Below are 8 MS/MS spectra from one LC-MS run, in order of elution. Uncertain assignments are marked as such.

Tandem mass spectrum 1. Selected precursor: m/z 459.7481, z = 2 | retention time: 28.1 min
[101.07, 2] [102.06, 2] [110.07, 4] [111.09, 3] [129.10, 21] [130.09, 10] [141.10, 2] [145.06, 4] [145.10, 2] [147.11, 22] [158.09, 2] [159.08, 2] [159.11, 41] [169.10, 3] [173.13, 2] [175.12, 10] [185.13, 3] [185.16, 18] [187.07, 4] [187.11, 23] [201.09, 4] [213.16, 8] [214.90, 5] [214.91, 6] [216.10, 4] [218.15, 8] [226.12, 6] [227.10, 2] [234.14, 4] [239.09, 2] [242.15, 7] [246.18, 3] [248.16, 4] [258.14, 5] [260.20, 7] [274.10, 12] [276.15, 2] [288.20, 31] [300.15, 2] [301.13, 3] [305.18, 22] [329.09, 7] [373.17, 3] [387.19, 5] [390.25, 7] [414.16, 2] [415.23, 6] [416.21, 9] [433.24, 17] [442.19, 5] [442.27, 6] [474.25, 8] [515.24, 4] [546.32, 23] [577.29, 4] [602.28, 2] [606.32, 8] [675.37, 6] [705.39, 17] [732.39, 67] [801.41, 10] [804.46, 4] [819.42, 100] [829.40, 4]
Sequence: unidentified
Measured neutral mass: 917.482 Da

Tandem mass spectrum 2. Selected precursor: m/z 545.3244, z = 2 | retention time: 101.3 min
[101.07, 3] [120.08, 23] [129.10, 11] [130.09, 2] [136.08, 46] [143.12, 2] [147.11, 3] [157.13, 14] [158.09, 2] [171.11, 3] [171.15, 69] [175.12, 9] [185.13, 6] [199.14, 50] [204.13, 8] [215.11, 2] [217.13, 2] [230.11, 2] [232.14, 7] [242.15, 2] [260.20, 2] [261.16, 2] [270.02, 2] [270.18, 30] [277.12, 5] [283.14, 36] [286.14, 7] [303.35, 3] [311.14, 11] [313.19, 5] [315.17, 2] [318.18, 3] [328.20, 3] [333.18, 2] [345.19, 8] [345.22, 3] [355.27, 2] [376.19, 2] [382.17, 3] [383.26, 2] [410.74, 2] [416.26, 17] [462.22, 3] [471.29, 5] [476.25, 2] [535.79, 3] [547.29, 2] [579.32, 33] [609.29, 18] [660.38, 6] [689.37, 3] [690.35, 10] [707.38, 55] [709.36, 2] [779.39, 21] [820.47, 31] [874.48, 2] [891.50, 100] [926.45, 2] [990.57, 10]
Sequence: VVAIQYALGR
Conf.: 99%
Close rivals: nothing close
Elemental formula: C50H84N14O13
Intensity explained: 72%
Measured neutral mass: 1088.634 Da
Ion assignments:
[101.07, 3](immonium Q) [120.08, 23](unknown) [129.10, 11](unknown) [130.09, 2](unknown) [136.08, 46](immonium Y) [143.12, 2](internal-VA-CO) [147.11, 3](unknown) [157.13, 14](internal-AI-CO) [158.09, 2](y1-NH3) [171.11, 3](internal-VA) [171.15, 69](a2) [175.12, 9](y1) [185.13, 6](internal-AI) [199.14, 50](b2) [204.13, 8](unknown) [215.11, 2](y2-NH3) [217.13, 2](unknown) [230.11, 2](unknown) [232.14, 7](y2) [242.15, 2](internal-IQ) [260.20, 2](unknown) [261.16, 2](unknown) [270.02, 2](unknown) [270.18, 30](b3) [277.12, 5](unknown) [283.14, 36](unknown) [286.14, 7](unknown) [303.35, 3](unknown) [311.14, 11](unknown) [313.19, 5](internal-AIQ) [315.17, 2](unknown) [318.18, 3](unknown) [328.20, 3](y3-NH3) [333.18, 2](unknown) [345.19, 8](unknown) [345.22, 3](y3) [355.27, 2](a4) [376.19, 2](unknown) [382.17, 3](unknown) [383.26, 2](b4) [410.74, 2](y7 2+) [416.26, 17](y4) [462.22, 3](unknown) [471.29, 5](unknown) [476.25, 2](internal-AIQY) [535.79, 3](unknown) [547.29, 2](unknown) [579.32, 33](y5) [609.29, 18](unknown) [660.38, 6](unknown) [689.37, 3](unknown) [690.35, 10](y6-NH3) [707.38, 55](y6) [709.36, 2](unknown) [779.39, 21](unknown) [820.47, 31](y7) [874.48, 2](y8-NH3) [891.50, 100](y8) [926.45, 2](unknown) [990.57, 10](y9)

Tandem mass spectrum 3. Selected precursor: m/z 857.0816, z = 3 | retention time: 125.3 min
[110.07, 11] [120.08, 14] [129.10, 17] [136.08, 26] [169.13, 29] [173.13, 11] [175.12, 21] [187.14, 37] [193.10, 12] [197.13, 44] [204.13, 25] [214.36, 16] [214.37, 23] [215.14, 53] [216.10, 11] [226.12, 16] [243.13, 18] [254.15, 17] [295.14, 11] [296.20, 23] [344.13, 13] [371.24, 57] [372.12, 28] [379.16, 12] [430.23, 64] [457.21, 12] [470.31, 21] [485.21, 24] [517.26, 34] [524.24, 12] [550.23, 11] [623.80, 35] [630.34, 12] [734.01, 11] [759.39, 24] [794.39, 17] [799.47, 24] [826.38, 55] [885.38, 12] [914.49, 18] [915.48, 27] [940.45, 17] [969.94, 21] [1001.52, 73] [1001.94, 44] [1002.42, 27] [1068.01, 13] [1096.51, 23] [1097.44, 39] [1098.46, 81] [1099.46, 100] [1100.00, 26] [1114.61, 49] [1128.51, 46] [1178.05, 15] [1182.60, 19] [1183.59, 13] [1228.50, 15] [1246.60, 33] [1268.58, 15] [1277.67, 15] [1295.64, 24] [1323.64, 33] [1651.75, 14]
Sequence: unidentified
Measured neutral mass: 2568.223 Da

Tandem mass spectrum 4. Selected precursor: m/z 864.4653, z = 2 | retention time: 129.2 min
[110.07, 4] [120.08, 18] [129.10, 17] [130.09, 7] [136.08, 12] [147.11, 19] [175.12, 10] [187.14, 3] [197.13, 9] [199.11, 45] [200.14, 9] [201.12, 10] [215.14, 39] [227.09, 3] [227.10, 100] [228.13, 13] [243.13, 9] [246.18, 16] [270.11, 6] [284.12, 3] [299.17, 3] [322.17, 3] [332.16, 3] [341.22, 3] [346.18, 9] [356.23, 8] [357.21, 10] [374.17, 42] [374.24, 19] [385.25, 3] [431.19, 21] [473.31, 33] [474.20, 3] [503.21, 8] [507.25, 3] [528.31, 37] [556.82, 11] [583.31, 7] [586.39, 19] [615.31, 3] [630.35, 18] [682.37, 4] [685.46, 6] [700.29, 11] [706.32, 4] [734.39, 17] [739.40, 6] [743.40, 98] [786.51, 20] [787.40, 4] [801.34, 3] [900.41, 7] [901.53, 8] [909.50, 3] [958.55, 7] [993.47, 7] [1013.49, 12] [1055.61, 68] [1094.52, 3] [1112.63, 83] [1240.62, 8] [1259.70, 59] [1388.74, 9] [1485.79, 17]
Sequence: no confident match
Measured neutral mass: 1726.916 Da

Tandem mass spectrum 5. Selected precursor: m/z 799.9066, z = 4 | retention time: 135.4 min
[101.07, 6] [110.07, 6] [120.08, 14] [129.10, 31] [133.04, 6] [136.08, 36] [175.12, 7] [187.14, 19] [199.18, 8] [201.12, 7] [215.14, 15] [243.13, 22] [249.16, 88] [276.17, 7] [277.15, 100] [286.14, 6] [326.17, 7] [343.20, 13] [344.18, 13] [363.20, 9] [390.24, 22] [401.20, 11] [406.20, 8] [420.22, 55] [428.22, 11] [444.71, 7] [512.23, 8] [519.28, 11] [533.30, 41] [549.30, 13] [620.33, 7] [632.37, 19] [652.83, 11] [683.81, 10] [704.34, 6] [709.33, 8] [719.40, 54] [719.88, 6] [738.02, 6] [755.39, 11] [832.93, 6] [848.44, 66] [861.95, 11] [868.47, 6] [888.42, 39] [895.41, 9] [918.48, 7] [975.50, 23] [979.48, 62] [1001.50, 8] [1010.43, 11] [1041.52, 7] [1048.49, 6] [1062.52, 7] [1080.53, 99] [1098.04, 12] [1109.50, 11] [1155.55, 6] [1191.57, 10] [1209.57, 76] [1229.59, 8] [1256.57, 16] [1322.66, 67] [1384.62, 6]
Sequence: VKDLGFDLLVHSNPEGIDMNISPFEHGSK isolated at M+1
Conf.: 90%
Close rivals: nothing close
Elemental formula: C142H219N37O45S
Intensity explained: 15%
Measured neutral mass: 3195.597 Da (M+1 peak)
Ion assignments:
[101.07, 6](unknown) [110.07, 6](immonium H) [120.08, 14](immonium F) [129.10, 31](y1-H2O) [133.04, 6](unknown) [136.08, 36](unknown) [175.12, 7](unknown) [187.14, 19](unknown) [199.18, 8](unknown) [201.12, 7](unknown) [215.14, 15](unknown) [243.13, 22](unknown) [249.16, 88](unknown) [276.17, 7](unknown) [277.15, 100](unknown) [286.14, 6](unknown) [326.17, 7](b3-NH3) [343.20, 13](b3) [344.18, 13](unknown) [363.20, 9](unknown) [390.24, 22](unknown) [401.20, 11](y7 2+) [406.20, 8](unknown) [420.22, 55](unknown) [428.22, 11](y4) [444.71, 7](y8 2+) [512.23, 8](unknown) [519.28, 11](unknown) [533.30, 41](unknown) [549.30, 13](unknown) [620.33, 7](unknown) [632.37, 19](unknown) [652.83, 11](unknown) [683.81, 10](unknown) [704.34, 6](y6) [709.33, 8](unknown) [719.40, 54](unknown) [719.88, 6](b13 2+) [738.02, 6](unknown) [755.39, 11](unknown) [832.93, 6](b15 2+) [848.44, 66](unknown) [861.95, 11](unknown) [868.47, 6](unknown) [888.42, 39](y8) [895.41, 9](unknown) [918.48, 7](unknown) [975.50, 23](b18 2+) [979.48, 62](unknown) [1001.50, 8](y9) [1010.43, 11](unknown) [1041.52, 7](unknown) [1048.49, 6](unknown) [1062.52, 7](unknown) [1080.53, 99](unknown) [1098.04, 12](b20 2+) [1109.50, 11](unknown) [1155.55, 6](unknown) [1191.57, 10](unknown) [1209.57, 76](unknown) [1229.59, 8](unknown) [1256.57, 16](unknown) [1322.66, 67](unknown) [1384.62, 6](unknown)

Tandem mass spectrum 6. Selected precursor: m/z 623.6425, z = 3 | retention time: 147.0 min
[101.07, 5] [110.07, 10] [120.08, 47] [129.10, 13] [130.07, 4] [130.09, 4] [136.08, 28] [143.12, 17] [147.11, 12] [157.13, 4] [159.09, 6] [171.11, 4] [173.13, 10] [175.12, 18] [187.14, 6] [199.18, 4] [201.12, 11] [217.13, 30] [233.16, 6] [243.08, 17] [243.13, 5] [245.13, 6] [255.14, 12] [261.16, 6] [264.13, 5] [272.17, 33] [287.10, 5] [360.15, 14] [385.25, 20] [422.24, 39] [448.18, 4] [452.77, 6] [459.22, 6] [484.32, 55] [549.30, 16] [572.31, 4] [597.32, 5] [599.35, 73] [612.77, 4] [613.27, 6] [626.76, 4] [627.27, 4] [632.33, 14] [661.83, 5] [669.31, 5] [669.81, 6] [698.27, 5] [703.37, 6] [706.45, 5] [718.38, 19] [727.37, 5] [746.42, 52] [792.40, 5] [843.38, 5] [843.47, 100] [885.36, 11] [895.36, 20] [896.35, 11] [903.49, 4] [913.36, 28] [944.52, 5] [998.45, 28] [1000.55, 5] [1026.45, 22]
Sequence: DGNFIEQSLPFDVIPR plus a sodium ion in place of a proton (+21.982 Da), site not determined
Conf.: 90%
Close rivals: nothing close
Measured neutral mass: 1867.906 Da
Ion assignments:
[101.07, 5](immonium Q) [110.07, 10](unknown) [120.08, 47](immonium F) [129.10, 13](unknown) [130.07, 4](unknown) [130.09, 4](unknown) [136.08, 28](unknown) [143.12, 17](unknown) [147.11, 12](unknown) [157.13, 4](unknown) [159.09, 6](unknown) [171.11, 4](unknown) [173.13, 10](internal-SL-CO) [175.12, 18](y1) [187.14, 6](unknown) [199.18, 4](unknown) [201.12, 11](internal-SL) [217.13, 30](internal-PF-CO) [233.16, 6](internal-FI-CO) [243.08, 17](unknown) [243.13, 5](unknown) [245.13, 6](internal-PF) [255.14, 12](y2-NH3) [261.16, 6](internal-FI) [264.13, 5](unknown) [272.17, 33](y2) [287.10, 5](b3) [360.15, 14](internal-PFD) [385.25, 20](y3) [422.24, 39](y7 2+) [448.18, 4](unknown) [452.77, 6](unknown) [459.22, 6](internal-PFDV) [484.32, 55](y4) [549.30, 16](unknown) [572.31, 4](internal-PFDVI) [597.32, 5](unknown) [599.35, 73](y5) [612.77, 4](unknown) [613.27, 6](unknown) [626.76, 4](unknown) [627.27, 4](unknown) [632.33, 14](unknown) [661.83, 5](y11 2+) [669.31, 5](unknown) [669.81, 6](unknown) [698.27, 5](b6) [703.37, 6](unknown) [706.45, 5](unknown) [718.38, 19](y12 2+) [727.37, 5](unknown) [746.42, 52](y6) [792.40, 5](unknown) [843.38, 5](unknown) [843.47, 100](y7) [885.36, 11](a8) [895.36, 20](b8-H2O) [896.35, 11](unknown) [903.49, 4](unknown) [913.36, 28](b8) [944.52, 5](unknown) [998.45, 28](a9) [1000.55, 5](unknown) [1026.45, 22](b9)

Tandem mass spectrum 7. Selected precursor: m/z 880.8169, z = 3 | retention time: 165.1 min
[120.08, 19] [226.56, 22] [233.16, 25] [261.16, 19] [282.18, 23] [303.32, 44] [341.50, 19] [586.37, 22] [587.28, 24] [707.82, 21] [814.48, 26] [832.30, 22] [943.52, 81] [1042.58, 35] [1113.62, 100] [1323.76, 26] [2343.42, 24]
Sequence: FLLLDEPFAGVDPIAVEDIQGIIR
Conf.: 90%
Close rivals: nothing close
Elemental formula: C123H194N28O36
Intensity explained: 72%
Measured neutral mass: 2639.429 Da
Ion assignments:
[120.08, 19](immonium F) [226.56, 22](unknown) [233.16, 25](a2) [261.16, 19](b2) [282.18, 23](internal-PIA) [303.32, 44](unknown) [341.50, 19](unknown) [586.37, 22](y5) [587.28, 24](internal-PFAGVD) [707.82, 21](unknown) [814.48, 26](y7) [832.30, 22](unknown) [943.52, 81](y8) [1042.58, 35](y9) [1113.62, 100](y10) [1323.76, 26](y12) [2343.42, 24](unknown)

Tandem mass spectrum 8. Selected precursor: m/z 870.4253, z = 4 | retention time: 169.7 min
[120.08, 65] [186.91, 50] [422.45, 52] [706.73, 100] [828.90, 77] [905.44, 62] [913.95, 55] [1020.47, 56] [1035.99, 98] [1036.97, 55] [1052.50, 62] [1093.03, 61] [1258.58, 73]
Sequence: VANITDYGAFIEIEDGIEGLVHTSELDWTNR isolated at M+1
Conf.: 60%
Close rivals: nothing close
Measured neutral mass: 3477.672 Da (M+1 peak)
Ion assignments:
[120.08, 65](immonium F) [186.91, 50](unknown) [422.45, 52](unknown) [706.73, 100](unknown) [828.90, 77](y14 2+) [905.44, 62](b9) [913.95, 55](y16 2+) [1020.47, 56](y8) [1035.99, 98](y18 2+) [1036.97, 55](unknown) [1052.50, 62](b10) [1093.03, 61](unknown) [1258.58, 73](y10)

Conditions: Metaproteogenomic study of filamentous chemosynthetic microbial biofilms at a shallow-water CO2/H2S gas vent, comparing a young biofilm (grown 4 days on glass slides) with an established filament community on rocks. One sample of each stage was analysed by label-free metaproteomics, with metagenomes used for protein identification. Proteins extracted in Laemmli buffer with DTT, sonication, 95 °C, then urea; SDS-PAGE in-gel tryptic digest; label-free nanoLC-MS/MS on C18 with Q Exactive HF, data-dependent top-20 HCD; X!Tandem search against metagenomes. The sample: organism: microbial mat metagenome (Epsilon- and Gammaproteobacteria); material: filamentous microbial biofilm; setting: shallow-water marine gas vent, about 3 m depth; extract: total protein, Laemmli buffer and urea, in-gel trypsin digest; method: label-free nanoLC-MS/MS, C18, Q Exactive HF, data-dependent acquisition. The peptides come from proteins digested with trypsin.